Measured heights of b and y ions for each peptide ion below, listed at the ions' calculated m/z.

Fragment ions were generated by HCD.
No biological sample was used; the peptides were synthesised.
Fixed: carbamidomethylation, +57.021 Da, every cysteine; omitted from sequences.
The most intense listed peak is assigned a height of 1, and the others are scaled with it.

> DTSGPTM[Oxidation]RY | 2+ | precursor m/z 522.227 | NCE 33
342.16	1.00 y5(2+)
827.37	0.83 y7
740.34	0.80 y6
683.32	0.75 y5
217.08	0.40 b2
586.27	0.33 y4
370.67	0.28 y6(2+)
414.19	0.19 y7(2+)
485.22	0.14 y3
338.18	0.09 y2
182.08	0.05 y1
361.14	0.03 b4
464.71	0.01 y8(2+)

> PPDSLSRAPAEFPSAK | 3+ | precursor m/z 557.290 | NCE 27
786.90	1.00 y15(2+)
738.38	0.23 y14(2+)
680.86	0.18 y13(2+)
634.82	0.15 b12(2+)
561.28	0.14 b11(2+)
762.38	0.13 b15(2+)
726.86	0.12 b14(2+)
147.11	0.10 y1
549.30	0.08 y5
402.23	0.07 y4
218.15	0.05 y2
580.81	0.04 y11(2+)
310.14	0.03 b3
377.20	0.03 b7(2+)
412.72	0.03 b8(2+)
423.72	0.03 y8(2+)
637.35	0.03 y12(2+)
846.44	0.03 y8
195.11	0.02 b2
678.35	0.02 y6
917.47	0.02 y9
496.76	0.01 b10(2+)
683.34	0.01 b13(2+)

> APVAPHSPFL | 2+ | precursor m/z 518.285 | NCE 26
482.77	1.00 y9(2+)
768.40	0.37 y7
169.10	0.33 b2
697.37	0.32 y6
757.40	0.32 b8
867.47	0.31 y8
904.47	0.31 b9
268.17	0.24 b3
132.10	0.23 y1
452.74	0.23 b9(2+)
279.17	0.19 y2
376.22	0.18 y3
339.20	0.16 b4
379.20	0.12 b8(2+)
463.26	0.10 y4
660.35	0.10 b7
600.31	0.07 y5
573.31	0.05 b6
434.24	0.04 y8(2+)
964.53	0.03 y9
330.68	0.02 b7(2+)

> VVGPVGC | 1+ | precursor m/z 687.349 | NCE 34
489.21	1.00 y5
236.07	0.67 y2
432.19	0.65 y4
353.22	0.27 b4
179.05	0.10 y1
256.17	0.10 b3
452.29	0.10 b5
335.14	0.09 y3
588.28	0.08 y6
509.31	0.06 b6
199.14	0.03 b2

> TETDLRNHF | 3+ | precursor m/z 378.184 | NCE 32
343.69	1.00 y5(2+)
166.09	0.66 y1
451.73	0.45 y7(2+)
686.37	0.42 y5
231.10	0.39 b2
801.40	0.35 y6
303.15	0.27 y2
573.29	0.27 y4
401.20	0.16 y6(2+)
417.19	0.09 y3
902.45	0.06 y7

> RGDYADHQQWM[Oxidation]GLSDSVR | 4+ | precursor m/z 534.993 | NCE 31
563.28	1.00 y5
536.23	0.53 b9(2+)
731.30	0.42 b12(2+)
733.38	0.27 y7
361.22	0.24 y3
629.27	0.23 b10(2+)
476.25	0.18 y4
472.20	0.13 b8(2+)
702.79	0.13 b11(2+)
175.12	0.10 y1
678.28	0.09 b6
676.36	0.07 y6
329.16	0.05 b3
419.85	0.05 b10(3+)
468.86	0.05 b11(3+)
815.34	0.05 b7
492.22	0.04 b4
274.19	0.03 y2
282.14	0.03 y5(2+)
408.18	0.03 b7(2+)
487.87	0.03 b12(3+)
943.40	0.03 b8
1071.46	0.03 b9
880.42	0.02 y8
787.85	0.01 y13(2+)

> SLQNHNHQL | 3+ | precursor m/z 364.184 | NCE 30
445.71	1.00 y7(2+)
201.12	0.85 b2
324.66	0.67 y5(2+)
381.69	0.67 y6(2+)
648.32	0.67 y5
132.10	0.63 y1
260.16	0.59 y2
397.22	0.59 y3
502.26	0.59 y8(2+)
511.26	0.59 y4
762.36	0.56 y6
694.33	0.19 b6
416.20	0.15 b7(2+)
329.18	0.11 b3
831.39	0.11 b7

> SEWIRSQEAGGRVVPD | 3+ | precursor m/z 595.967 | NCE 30
785.41	1.00 y14(2+)
231.10	0.56 y2
778.40	0.39 b14(2+)
692.37	0.37 y13(2+)
217.08	0.29 b2
134.04	0.21 y1
699.38	0.21 y7
635.83	0.17 y12(2+)
770.42	0.16 y8
728.87	0.10 b13(2+)
403.16	0.07 b3
679.33	0.06 b12(2+)
642.36	0.05 y6
899.46	0.05 y9
330.17	0.03 y3
672.35	0.03 b5
887.44	0.03 b7
759.38	0.02 b6
849.93	0.02 y15(2+)
1016.48	0.02 b8
508.74	0.01 b8(2+)

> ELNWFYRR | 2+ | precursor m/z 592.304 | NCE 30
527.78	1.00 y7(2+)
414.22	0.76 y5(2+)
175.12	0.57 y1
471.24	0.29 y6(2+)
1009.49	0.23 b7
243.13	0.20 b2
357.18	0.17 b3
641.35	0.13 y4
494.28	0.10 y3
941.47	0.08 y6
827.43	0.07 y5
543.26	0.04 b4
321.18	0.03 y4(2+)
690.32	0.03 b5
331.22	0.02 y2

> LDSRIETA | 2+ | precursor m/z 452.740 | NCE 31
791.39	1.00 y7
676.36	0.75 y6
714.38	0.36 b6
191.10	0.25 y2
229.12	0.16 b2
472.25	0.15 b4
585.34	0.07 b5

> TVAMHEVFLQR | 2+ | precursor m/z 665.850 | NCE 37
791.44	1.00 y6
928.50	0.75 y7
201.12	0.74 b2
662.40	0.67 y5
464.75	0.60 y7(2+)
272.16	0.54 b3
1130.58	0.46 y9
175.12	0.40 y1
563.33	0.29 y4
1059.54	0.26 y8
303.18	0.10 y2
416.26	0.10 y3
530.27	0.10 y8(2+)
540.26	0.08 b5
565.79	0.08 y9(2+)
669.30	0.07 b6
768.37	0.04 b7
615.33	0.03 y10(2+)
915.44	0.02 b8